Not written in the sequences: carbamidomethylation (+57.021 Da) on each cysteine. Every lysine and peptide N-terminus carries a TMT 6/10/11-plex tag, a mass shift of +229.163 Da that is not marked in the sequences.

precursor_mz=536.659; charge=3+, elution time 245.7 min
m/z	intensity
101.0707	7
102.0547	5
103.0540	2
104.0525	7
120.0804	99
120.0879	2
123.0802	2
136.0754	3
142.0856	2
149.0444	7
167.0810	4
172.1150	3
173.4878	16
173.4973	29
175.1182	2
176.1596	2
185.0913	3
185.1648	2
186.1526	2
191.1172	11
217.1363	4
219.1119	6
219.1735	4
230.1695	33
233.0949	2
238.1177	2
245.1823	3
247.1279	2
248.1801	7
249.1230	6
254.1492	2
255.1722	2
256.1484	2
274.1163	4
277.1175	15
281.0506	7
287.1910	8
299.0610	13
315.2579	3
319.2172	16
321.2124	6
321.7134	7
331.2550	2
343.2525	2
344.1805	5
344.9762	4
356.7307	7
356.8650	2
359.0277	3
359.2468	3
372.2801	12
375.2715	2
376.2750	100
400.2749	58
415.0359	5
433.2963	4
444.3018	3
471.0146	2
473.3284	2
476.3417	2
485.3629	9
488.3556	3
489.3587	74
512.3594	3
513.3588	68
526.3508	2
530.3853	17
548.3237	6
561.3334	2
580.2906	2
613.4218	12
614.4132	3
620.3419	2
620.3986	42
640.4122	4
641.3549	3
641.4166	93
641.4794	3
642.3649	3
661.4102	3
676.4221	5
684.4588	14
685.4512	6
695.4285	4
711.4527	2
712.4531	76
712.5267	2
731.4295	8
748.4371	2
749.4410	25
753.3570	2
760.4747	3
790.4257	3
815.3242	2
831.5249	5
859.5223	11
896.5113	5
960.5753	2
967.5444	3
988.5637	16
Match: GLLQAFEMLK
Reliability: 99%
Other contenders: none
PTMs: only the fixed ones
Elemental formula: C69[13C]8H128N14[15N]2O18S
Share of listed intensity explained: 74%
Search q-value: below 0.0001
From protein: Titin (A0A480SN35)
Protein's organism: Sus scrofa
Peak identities: [(376.2750, "y1+"), (120.0804, "Imm-F"), (641.4166, "b4+"), (712.4531, "b5+"), (489.3587, "y2+"), (513.3588, "b3+"), (400.2749, "b2+"), (620.3986, "y3+"), (230.1695, "tag ion"), (749.4410, "y4+"), (988.5637, "b7+"), (277.1175, "internal-FE"), (684.4588, "a5+"), (372.2801, "a2+"), (613.4218, "a4+"), (191.1172, "internal-AF-CO"), (859.5223, "b6+"), (485.3629, "a3+"), (731.4295, "y4-H2O+"), (287.1910, "b1+"), (101.0707, "Imm-Q"), (104.0525, "Imm-M"), (249.1230, "internal-FE-CO"), (219.1119, "internal-AF"), (831.5249, "a6+"), (102.0547, "Imm-E"), (896.5113, "y5+"), (695.4285, "b5-NH3+"), (359.2468, "y1-NH3+"), (245.1823, "y2++"), (967.5444, "y6+"), (960.5753, "a7+")]

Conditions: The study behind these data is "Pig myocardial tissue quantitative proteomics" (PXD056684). Sample: Sus scrofa domesticus. Conditions of this sample: strain: Large White; material: myocardial tissue. enzyme=trypsin. Spectra from Orbitrap Fusion, fragmentation method HCD.